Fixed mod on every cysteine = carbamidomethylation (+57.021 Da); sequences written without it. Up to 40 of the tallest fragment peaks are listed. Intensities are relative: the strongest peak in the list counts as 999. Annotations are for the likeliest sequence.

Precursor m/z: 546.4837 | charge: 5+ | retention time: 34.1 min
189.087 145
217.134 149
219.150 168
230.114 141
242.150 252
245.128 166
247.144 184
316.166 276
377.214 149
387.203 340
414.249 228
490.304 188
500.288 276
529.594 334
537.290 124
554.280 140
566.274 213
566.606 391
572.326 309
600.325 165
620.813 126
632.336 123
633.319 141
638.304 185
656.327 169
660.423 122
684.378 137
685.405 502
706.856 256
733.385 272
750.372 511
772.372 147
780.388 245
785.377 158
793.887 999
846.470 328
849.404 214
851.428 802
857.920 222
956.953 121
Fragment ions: 189.087 (int(ST)) | 217.134 (int(PF-CO)) | 230.114 (int(TQ)) | 245.128 (int(PF)) | 316.166 (int(PFA)) | 377.214 (y3) | 387.203 (int(PFAA)) | 490.304 (y4) | 500.288 (int(PFAAL)) | 529.594 (y15+++) | 572.326 (b6) | 620.813 (y11++) | 656.327 (y12++) | 684.378 (y6) | 685.405 (b7) | 706.856 (y13++) | 750.372 (y14++) | 785.377 (y15-NH3++) | 793.887 (y15++) | 849.404 (y16-NH3++) | 857.920 (y16++) | 956.953 (y18-H2O++)
Likeliest peptide: GKPFAALLDTQSSTAGRNNN[Deamidated]GHITTR (70%) / GKPFAALLDTQSSTAGRN[Deamidated]NNGHITTR (10%) / GKPFAALLDTQSSTAGRNN[Deamidated]NGHITTR (5%)
The fragments leave the site open.

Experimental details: Sample species: Burkholderia sp. H5.7(2011). The digesting enzyme was trypsin. The experiment used Q Exactive as its mass spectrometer.